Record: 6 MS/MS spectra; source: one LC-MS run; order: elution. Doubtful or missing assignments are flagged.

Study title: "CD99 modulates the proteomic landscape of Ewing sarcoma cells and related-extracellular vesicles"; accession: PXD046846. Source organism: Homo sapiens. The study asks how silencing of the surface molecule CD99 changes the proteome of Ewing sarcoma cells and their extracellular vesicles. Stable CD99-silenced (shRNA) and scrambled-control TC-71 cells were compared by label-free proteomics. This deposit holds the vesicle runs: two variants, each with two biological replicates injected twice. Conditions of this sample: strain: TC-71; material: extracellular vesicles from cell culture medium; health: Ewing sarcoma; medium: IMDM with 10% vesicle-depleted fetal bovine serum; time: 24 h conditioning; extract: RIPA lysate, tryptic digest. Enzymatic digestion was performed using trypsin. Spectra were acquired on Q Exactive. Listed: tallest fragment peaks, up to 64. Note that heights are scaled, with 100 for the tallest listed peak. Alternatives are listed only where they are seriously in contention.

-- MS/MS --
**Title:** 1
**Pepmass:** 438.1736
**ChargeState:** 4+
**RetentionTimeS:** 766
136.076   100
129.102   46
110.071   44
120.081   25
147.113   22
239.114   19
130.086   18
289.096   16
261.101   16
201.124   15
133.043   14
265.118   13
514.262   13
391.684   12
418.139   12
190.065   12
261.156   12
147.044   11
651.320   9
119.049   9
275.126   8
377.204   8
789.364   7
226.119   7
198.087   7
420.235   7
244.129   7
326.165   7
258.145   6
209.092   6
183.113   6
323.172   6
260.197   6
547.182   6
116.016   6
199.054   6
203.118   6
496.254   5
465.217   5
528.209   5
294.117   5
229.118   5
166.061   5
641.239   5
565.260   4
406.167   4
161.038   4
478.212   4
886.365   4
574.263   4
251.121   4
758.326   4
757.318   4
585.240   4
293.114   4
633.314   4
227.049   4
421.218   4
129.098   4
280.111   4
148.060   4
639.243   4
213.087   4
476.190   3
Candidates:
* (cam)-C(cam)AEENC(cam)FMHHTEK: moderate, 70%
Observed mass: 1748.665 Da
Peak assignments:
* 147.11 = y1
* 377.20 = y3
* 514.26 = y4
* 651.32 = y5
* 326.17 = y5++
* 391.68 = y6++
* 465.22 = y7++
* 289.10 = b2
* 418.14 = b3
* 547.18 = b4
* 129.10 = y1-H2O
* 130.09 = y1-NH3
* 258.15 = y2-H2O
* 496.25 = y4-H2O
* 633.31 = y5-H2O
* 190.07 = a1
* 261.10 = a2
* 406.17 = internal-MHH
* 110.07 = Imm-H
* 120.08 = Imm-F
* 133.04 = Imm-C(cam)

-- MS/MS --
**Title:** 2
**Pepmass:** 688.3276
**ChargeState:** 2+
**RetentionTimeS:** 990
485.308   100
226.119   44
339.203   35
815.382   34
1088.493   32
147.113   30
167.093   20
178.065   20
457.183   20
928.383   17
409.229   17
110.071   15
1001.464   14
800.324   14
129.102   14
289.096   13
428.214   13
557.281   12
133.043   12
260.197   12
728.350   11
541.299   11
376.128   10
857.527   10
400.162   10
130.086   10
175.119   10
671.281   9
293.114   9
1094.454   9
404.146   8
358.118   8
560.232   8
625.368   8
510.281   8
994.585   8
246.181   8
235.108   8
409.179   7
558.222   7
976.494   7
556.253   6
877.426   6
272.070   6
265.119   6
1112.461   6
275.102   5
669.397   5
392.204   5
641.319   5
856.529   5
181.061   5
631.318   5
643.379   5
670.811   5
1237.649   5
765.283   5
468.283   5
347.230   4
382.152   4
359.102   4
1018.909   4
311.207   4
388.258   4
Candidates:
* DFHVD(cam)EQTTVK: moderate, 65%
Observed mass: 1374.641 Da
Peak assignments:
* 147.11 = y1
* 246.18 = y2
* 347.23 = y3
* 877.43 = y7
* 976.49 = y8
* 557.28 = y9++
* 400.16 = b3
* 671.28 = b5
* 800.32 = b6
* 928.38 = b7
* 129.10 = y1-H2O
* 130.09 = y1-NH3
* 382.15 = b3-H2O
* 1112.46 = b9-H2O
* 235.11 = a2
* 556.25 = internal-FHVD(cam)
* 110.07 = Imm-H

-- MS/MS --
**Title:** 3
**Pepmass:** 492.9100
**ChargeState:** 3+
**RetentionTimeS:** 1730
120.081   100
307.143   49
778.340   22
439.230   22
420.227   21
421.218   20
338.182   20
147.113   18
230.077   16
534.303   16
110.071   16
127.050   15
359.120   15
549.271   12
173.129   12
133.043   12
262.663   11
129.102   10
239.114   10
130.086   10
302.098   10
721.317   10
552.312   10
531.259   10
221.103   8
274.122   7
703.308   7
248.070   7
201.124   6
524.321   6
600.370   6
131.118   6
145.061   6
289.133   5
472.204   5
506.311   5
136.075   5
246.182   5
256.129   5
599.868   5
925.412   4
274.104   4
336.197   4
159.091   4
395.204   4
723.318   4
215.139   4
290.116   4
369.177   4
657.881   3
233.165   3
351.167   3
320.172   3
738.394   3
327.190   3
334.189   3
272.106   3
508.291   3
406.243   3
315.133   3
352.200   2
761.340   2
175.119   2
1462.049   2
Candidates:
* SLHTLFGD(cam)ELC(cam)K: moderate, 75%
Observed mass: 1475.708 Da
Peak assignments:
* 147.11 = y1
* 307.14 = y2
* 420.23 = y3
* 549.27 = y4
* 721.32 = y5
* 778.34 = y6
* 925.41 = y7
* 201.12 = b2
* 338.18 = b3
* 439.23 = b4
* 552.31 = b5
* 129.10 = y1-H2O
* 130.09 = y1-NH3
* 289.13 = y2-H2O
* 290.12 = y2-NH3
* 531.26 = y4-H2O
* 703.31 = y5-H2O
* 320.17 = b3-H2O
* 421.22 = b4-H2O
* 534.30 = b5-H2O
* 738.39 = b7-H2O
* 173.13 = a2
* 524.32 = a5
* 215.14 = internal-TL
* 221.10 = internal-HT-H2O
* 230.08 = internal-GD(cam)
* 239.11 = internal-HT
* 274.10 = internal-D(cam)E-CO
* 274.12 = internal-LC(cam)
* 302.10 = internal-D(cam)E
* 334.19 = internal-LHT-H2O
* 352.20 = internal-LHT
* 359.12 = internal-GD(cam)E
* 472.20 = internal-GD(cam)EL
* 110.07 = Imm-H
* 120.08 = Imm-F
* 133.04 = Imm-C(cam)

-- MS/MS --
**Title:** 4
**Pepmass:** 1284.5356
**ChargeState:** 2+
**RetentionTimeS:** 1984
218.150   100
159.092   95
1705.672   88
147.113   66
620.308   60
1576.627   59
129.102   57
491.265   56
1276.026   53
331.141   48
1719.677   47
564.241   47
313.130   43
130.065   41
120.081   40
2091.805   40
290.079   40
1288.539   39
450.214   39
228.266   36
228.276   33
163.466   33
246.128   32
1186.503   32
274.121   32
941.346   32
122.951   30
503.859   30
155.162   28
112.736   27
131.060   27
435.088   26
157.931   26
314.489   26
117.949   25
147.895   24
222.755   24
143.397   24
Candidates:
* WSGFSGGAIEC(cam)ETAENTEEC(cam)IAK plus a sodium ion in place of a proton (+21.982 Da), site not determined: low, 40%
Observed mass: 2567.057 Da
Peak assignments:
* 147.11 = y1
* 218.15 = y2
* 491.27 = y4
* 620.31 = y5
* 1186.50 = y10
* 1576.63 = y13
* 1705.67 = y14
* 274.12 = b2
* 331.14 = b3
* 129.10 = y1-H2O
* 313.13 = b3-H2O
* 246.13 = a2
* 1276.03 = precursor-NH3++
* 290.08 = internal-EC(cam)
* 120.08 = Imm-F
* 159.09 = Imm-W

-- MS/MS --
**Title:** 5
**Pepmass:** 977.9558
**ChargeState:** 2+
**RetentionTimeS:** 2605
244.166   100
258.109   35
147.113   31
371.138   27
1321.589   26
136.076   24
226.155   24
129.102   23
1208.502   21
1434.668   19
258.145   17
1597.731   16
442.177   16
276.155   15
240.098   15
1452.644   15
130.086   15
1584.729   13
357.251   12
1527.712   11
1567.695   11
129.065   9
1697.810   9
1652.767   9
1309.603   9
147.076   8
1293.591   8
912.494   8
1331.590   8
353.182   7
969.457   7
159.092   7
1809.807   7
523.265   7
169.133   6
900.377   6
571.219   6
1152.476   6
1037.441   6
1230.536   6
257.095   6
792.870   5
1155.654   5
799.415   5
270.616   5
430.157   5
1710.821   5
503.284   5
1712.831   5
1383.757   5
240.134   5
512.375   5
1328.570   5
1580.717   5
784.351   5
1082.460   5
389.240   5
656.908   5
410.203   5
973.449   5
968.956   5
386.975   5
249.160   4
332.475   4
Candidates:
* EQLGPVTQEFWDNLEK plus a sodium ion in place of a proton (+21.982 Da), site not determined: high, 90%
Observed mass: 1953.897 Da
Peak assignments:
* 147.11 = y1
* 276.16 = y2
* 389.24 = y3
* 503.28 = y4
* 973.45 = y7
* 1230.54 = y9
* 1331.59 = y10
* 1527.71 = y12
* 1584.73 = y13
* 792.87 = y13++
* 1697.81 = y14
* 258.11 = b2
* 1452.64 = b12
* 129.10 = y1-H2O
* 130.09 = y1-NH3
* 258.15 = y2-H2O
* 1567.70 = y13-NH3
* 784.35 = y13-NH3++
* 240.10 = b2-H2O
* 353.18 = b3-H2O
* 410.20 = b4-H2O
* 968.96 = precursor-H2O++
* 969.46 = precursor-NH3++
* 159.09 = Imm-W

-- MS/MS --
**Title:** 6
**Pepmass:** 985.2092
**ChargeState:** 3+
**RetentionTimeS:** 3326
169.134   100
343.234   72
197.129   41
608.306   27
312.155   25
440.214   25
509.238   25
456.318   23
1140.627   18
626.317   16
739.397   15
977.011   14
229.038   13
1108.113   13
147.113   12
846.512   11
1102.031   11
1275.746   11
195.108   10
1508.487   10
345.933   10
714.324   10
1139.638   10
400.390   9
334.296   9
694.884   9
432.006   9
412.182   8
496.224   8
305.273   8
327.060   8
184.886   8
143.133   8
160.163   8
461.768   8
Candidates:
* (+26)-AVDQSVLLMRPEAELSAATVYNLLPVK: low, 40%
Observed mass: 2952.606 Da
Peak assignments:
* 147.11 = y1
* 343.23 = y3
* 456.32 = y4
* 846.51 = y7
* 1108.11 = y20++
* 197.13 = b2
* 312.16 = b3
* 440.21 = b4
* 626.32 = b6
* 739.40 = b7
* 509.24 = b5-H2O
* 608.31 = b6-H2O
* 169.13 = a2